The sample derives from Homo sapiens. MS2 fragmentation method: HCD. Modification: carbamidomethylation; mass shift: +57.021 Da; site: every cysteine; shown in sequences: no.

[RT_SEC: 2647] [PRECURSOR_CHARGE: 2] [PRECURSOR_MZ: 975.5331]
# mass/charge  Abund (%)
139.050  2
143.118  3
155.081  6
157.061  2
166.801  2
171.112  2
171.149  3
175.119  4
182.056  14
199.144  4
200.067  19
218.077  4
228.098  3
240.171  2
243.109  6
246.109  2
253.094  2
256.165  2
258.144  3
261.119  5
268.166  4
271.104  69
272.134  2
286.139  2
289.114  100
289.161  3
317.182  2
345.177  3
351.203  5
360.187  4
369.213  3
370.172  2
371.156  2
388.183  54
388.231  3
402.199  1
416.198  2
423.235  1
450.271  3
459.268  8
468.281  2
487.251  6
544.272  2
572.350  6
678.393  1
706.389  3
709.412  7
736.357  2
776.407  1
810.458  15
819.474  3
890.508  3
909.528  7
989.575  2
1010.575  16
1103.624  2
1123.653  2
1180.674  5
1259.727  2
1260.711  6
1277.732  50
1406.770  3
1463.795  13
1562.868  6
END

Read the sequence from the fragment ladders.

For the precursor at m/z 975.5331 in charge state 2+, the neutral mass is 1949.052 Da.

y ions in order from the C-terminus, measured from water plus a proton (19.018):
y1 175.119: +156.101 = R
y2 289.161: +114.042 = N
y3 388.231: +99.070 = V
y4 459.268: +71.037 = A
y5 572.350: +113.082 = L/I
y6 709.412: +137.062 = H
y7 810.458: +101.046 = T
y8 909.528: +99.070 = V
y9 1010.575: +101.047 = T
y10 1123.653: +113.078 = L/I
y11 1180.674: +57.021 = G
y12 1277.732: +97.058 = P
y13 1406.770: +129.038 = E
y14 1463.795: +57.025 = G
y15 1562.868: +99.073 = V
Subtracting the last y ion from MH+: 387.19 = residues not identified by this step

Start at 1.007 (a proton) and follow the b series from the N-terminus:
b2 218.077: +217.070 = maybe C(+57.02) + G; order not shown
b3 289.114: +71.037 = A
b4 388.183: +99.069 = V
b5 487.251: +99.068 = V
b6 544.272: +57.021 = G

Partial sequence: <217.070>AVVGEPGLTVTHLAVNR. I and L are not distinguished.

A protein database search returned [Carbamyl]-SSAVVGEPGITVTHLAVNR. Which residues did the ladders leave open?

Gap 217.070 -> [Carbamyl]-SS (217.070)
Whole peptide: calculated 1949.033 Da, measured 1949.052.

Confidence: confident
Ion assignments: 143.12 int. AV-CO, 155.08 int. PG, 171.11 int. AV, 171.15 int. VV-CO, 175.12 y1, 199.14 int. VV, 200.07 b2-H2O, 218.08 b2, 256.17 int. VVG, 258.14 int. SAV, 261.12 a3, 268.17 int. PGI, 271.10 b3-H2O, 272.13 y2-NH3, 286.14 int. VGE, 289.11 b3, 289.16 y2, 360.19 a4, 369.21 int. PGIT, 370.17 b4-H2O, 388.18 b4, 388.23 y3, 423.24 int. THLA, 459.27 y4, 468.28 int. PGITV, 487.25 b5, 544.27 b6, 572.35 y5, 709.41 y6, 810.46 y7, 909.53 y8, 1010.58 y9, 1123.65 y10, 1180.67 y11, 1259.73 y12-H2O, 1260.71 y12-NH3, 1277.73 y12, 1406.77 y13, 1463.80 y14, 1562.87 y15